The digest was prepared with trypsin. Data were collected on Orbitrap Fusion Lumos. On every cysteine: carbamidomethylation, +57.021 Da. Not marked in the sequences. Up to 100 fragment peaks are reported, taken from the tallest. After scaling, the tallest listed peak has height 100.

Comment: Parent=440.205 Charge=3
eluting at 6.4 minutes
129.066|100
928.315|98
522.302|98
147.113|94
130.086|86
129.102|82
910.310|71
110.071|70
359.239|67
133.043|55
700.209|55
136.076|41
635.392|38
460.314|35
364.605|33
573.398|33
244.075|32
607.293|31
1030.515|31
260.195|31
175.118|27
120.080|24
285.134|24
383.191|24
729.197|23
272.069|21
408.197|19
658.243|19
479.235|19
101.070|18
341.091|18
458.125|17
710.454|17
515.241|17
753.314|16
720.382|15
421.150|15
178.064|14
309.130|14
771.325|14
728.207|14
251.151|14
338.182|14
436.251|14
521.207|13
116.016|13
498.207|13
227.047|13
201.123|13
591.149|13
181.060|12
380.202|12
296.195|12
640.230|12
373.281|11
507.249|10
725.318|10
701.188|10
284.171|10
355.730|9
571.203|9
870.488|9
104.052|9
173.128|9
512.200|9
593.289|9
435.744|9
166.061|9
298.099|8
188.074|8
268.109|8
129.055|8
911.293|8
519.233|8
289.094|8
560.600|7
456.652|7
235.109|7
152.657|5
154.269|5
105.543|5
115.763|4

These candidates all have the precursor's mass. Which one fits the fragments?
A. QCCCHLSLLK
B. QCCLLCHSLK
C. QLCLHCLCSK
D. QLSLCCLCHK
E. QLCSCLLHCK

Candidate A. Compare the matched b and y ions: 11 for A, 6 for B, 1 for C, 2 for D and 1 for E.

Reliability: 0.99
Matched peaks:
147.11  y1
260.20  y2
373.28  y3
460.31  y4
573.40  y5
710.45  y6
355.73  y6++
870.49  y7
435.74  y7++
1030.52  y8
289.09  b2
129.10  y1-H2O
130.09  y1-NH3
507.25  y8-NH3++
272.07  b2-NH3
591.15  b4-H2O
728.21  b5-H2O
729.20  b5-NH3
364.61  b5-H2O++
421.15  b6-H2O++
928.32  b7-H2O
521.21  b8-H2O++
101.07  a1
338.18  int. HLS
458.13  int. CCH
110.07  immonium H
133.04  immonium C(cam)